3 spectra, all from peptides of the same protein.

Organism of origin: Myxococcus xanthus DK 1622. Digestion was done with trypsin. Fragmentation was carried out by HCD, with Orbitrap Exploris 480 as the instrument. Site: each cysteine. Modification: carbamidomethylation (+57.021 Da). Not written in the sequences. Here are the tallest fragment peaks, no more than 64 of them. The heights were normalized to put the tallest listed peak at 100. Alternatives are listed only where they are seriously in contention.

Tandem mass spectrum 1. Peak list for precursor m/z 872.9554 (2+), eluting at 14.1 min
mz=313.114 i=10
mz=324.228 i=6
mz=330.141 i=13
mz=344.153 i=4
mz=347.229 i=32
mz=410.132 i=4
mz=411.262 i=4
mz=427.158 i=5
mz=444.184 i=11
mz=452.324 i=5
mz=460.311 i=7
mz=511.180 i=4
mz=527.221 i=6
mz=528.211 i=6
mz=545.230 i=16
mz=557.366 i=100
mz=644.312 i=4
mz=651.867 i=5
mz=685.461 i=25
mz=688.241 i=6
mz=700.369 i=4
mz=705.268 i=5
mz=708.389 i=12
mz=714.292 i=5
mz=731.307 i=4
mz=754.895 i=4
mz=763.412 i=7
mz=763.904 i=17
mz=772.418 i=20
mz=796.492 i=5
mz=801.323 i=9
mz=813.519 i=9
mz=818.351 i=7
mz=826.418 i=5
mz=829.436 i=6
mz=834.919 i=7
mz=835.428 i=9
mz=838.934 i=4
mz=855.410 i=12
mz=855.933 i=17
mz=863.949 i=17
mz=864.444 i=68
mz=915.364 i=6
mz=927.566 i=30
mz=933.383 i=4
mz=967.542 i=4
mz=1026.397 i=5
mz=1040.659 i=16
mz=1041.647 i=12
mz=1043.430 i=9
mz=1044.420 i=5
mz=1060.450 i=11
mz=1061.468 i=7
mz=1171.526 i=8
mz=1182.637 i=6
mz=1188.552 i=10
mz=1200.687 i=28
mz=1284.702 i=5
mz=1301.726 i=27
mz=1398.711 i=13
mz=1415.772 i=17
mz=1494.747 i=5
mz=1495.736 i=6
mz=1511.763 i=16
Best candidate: SNQNTCLNQKPIISK (confident)
Peak labels: 347.229 (y3) | 460.311 (y4) | 557.366 (y5) | 685.461 (y6) | 813.519 (y7) | 927.566 (y8) | 1040.659 (y9) | 1200.687 (y10) | 1301.726 (y11) | 1415.772 (y12) | 708.389 (y12(2+)) | 772.418 (y13(2+)) | 829.436 (y14(2+)) | 330.141 (b3) | 444.184 (b4) | 545.230 (b5) | 705.268 (b6) | 818.351 (b7) | 1060.450 (b9) | 1188.552 (b10) | 1511.763 (b13) | 796.492 (y7-NH3) | 1284.702 (y11-NH3) | 763.412 (y13-H2O(2+)) | 763.904 (y13-NH3(2+)) | 313.114 (b3-NH3) | 427.158 (b4-NH3) | 527.221 (b5-H2O) | 528.211 (b5-NH3) | 688.241 (b6-NH3) | 801.323 (b7-NH3) | 915.364 (b8-NH3) | 1043.430 (b9-NH3) | 1171.526 (b10-NH3) | 1494.747 (b13-NH3) | 863.949 (prec-H2O(2+)) | 864.444 (prec-NH3(2+)) | 324.228 (internal PII) | 411.262 (internal PIIS) | 452.324 (internal KPII)

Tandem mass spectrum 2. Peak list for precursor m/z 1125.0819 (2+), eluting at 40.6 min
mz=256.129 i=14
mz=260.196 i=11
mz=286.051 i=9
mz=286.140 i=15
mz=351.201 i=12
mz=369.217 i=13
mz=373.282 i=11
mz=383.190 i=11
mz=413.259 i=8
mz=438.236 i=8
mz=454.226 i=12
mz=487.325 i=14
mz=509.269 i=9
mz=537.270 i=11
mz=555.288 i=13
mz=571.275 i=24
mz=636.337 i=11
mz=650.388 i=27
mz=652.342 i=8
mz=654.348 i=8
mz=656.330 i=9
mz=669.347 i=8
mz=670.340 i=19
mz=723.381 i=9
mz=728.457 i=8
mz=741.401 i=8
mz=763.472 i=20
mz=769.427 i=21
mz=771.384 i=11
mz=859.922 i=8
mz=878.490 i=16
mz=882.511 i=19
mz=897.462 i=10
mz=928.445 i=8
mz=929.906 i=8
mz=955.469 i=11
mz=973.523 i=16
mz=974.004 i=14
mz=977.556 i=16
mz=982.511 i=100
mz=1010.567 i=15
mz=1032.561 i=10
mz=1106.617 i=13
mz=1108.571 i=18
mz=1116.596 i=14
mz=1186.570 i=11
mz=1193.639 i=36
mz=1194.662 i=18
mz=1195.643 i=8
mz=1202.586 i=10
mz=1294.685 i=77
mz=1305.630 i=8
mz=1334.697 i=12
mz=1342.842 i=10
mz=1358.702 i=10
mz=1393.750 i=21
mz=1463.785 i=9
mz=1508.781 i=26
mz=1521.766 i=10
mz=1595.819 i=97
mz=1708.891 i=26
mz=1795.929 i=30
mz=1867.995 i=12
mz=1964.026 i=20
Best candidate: ADVPASLSDVTSEVDIYNLLK (confident)
Peak labels: 260.196 (y2) | 373.282 (y3) | 487.325 (y4) | 650.388 (y5) | 763.472 (y6) | 878.490 (y7) | 977.556 (y8) | 1106.617 (y9) | 1193.639 (y10) | 1294.685 (y11) | 1393.750 (y12) | 1508.781 (y13) | 1595.819 (y14) | 1708.891 (y15) | 1795.929 (y16) | 1964.026 (y18) | 982.511 (y18(2+)) | 286.140 (b3) | 383.190 (b4) | 454.226 (b5) | 654.348 (b7) | 955.469 (b10) | 973.523 (y18-H2O(2+)) | 974.004 (y18-NH3(2+)) | 636.337 (b7-H2O) | 723.381 (b8-H2O) | 256.129 (internal PAS) | 571.275 (internal PASLSD)

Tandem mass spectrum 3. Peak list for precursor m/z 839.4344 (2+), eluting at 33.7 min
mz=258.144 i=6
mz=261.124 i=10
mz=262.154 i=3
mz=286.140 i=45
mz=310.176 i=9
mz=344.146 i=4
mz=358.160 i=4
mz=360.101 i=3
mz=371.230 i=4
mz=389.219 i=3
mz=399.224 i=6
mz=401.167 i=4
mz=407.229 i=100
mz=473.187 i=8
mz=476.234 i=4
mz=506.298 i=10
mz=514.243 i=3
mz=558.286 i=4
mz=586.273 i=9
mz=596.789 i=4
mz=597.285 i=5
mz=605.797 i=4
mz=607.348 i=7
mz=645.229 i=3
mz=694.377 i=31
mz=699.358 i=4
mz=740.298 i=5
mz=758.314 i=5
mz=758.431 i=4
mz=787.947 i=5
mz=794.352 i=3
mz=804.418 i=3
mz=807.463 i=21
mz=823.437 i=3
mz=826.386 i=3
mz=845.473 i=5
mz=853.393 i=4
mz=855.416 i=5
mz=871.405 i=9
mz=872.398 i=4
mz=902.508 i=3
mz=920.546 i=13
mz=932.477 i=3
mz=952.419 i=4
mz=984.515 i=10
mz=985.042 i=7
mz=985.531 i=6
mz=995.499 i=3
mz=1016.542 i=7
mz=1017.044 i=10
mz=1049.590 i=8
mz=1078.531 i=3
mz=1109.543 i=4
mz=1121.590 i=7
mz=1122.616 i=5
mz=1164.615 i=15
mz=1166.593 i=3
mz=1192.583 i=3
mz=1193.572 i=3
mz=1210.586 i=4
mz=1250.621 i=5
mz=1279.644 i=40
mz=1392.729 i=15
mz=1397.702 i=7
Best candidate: GDILDDELLSTVPYK (confident)
Peak labels: 310.176 (y2) | 407.229 (y3) | 506.298 (y4) | 607.348 (y5) | 694.377 (y6) | 807.463 (y7) | 920.546 (y8) | 1049.590 (y9) | 1164.615 (y10) | 1279.644 (y11) | 1392.729 (y12) | 286.140 (b3) | 399.224 (b4) | 758.314 (b7) | 871.405 (b8) | 389.219 (y3-H2O) | 853.393 (b8-H2O) | 258.144 (a3) | 371.230 (a4) | 261.124 (internal PY) | 344.146 (internal LDD) | 358.160 (internal DEL) | 360.101 (internal DDE) | 473.187 (internal LDDE)
Probable second peptide in the scan: APIFEGYAQLIAEEK [z=2] - 476.234 (y4) | 1121.590 (y10) | 1250.621 (y11) | 1397.702 (y12)

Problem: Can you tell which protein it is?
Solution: DNA-directed RNA polymerase subunit beta (rpoB, Q1D7U3).

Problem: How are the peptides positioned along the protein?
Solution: ADVPASLSDVTSEVDIYNLLK (758-778), SNQNTCLNQKPIISK (782-796), GDILDDELLSTVPYK (1023-1037).

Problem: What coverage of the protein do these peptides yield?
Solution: 51 of 1408 amino acid residues (4%).